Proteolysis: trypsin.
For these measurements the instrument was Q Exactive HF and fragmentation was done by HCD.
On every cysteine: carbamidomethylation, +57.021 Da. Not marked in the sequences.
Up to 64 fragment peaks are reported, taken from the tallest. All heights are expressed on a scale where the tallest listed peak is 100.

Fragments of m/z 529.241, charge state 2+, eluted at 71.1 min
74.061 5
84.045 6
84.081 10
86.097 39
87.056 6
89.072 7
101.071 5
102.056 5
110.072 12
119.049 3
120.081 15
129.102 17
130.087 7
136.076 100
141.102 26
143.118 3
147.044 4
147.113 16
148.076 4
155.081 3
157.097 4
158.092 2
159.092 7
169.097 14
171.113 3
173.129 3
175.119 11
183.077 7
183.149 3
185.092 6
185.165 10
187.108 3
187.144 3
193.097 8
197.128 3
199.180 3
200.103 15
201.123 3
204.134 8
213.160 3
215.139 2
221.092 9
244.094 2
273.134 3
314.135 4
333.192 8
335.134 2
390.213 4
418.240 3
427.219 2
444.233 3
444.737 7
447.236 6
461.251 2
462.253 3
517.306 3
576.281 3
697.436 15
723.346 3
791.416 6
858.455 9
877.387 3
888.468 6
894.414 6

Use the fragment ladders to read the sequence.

For the precursor at m/z 529.241 in charge state 2+, the neutral mass is 1056.467 Da.

The y ions, taken from the C-terminus, build up from water plus a proton (19.018):
y1 147.113: +128.095 = K
y2 333.192: +186.079 = W
y3 447.236: +114.044 = N
y4 576.281: +129.045 = E
y5 723.346: +147.065 = F
y7 894.414: +171.068 = a gap that may be G + N (this step gives no order)
Between the last y ion and the whole peptide (MH+): 163.06 = Y

The b series goes from the N-terminus, and its starting value is a proton (1.007):
b2 221.092: +220.085 = a gap that may be G + Y (this step gives no order)
b3 335.134: +114.042 = N

Across the two ladders, b 221.092 to the complement of y 894.414: 57.02 = G

YGNFENWK, calculated mass 1056.466 Da, is the peptide that was matched.

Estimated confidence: confident, 99%
What each peak is: [(84.045, "imm. E-H2O"), (84.081, "imm. K-NH3"), (87.056, "imm. N"), (102.056, "imm. E"), (120.081, "imm. F"), (129.102, "y1-H2O"), (130.087, "y1-NH3"), (136.076, "imm. Y"), (147.113, "y1"), (159.092, "imm. W"), (193.097, "a2"), (221.092, "b2"), (333.192, "y2"), (335.134, "b3"), (447.236, "y3"), (576.281, "y4"), (723.346, "y5"), (877.387, "y7-NH3"), (894.414, "y7")]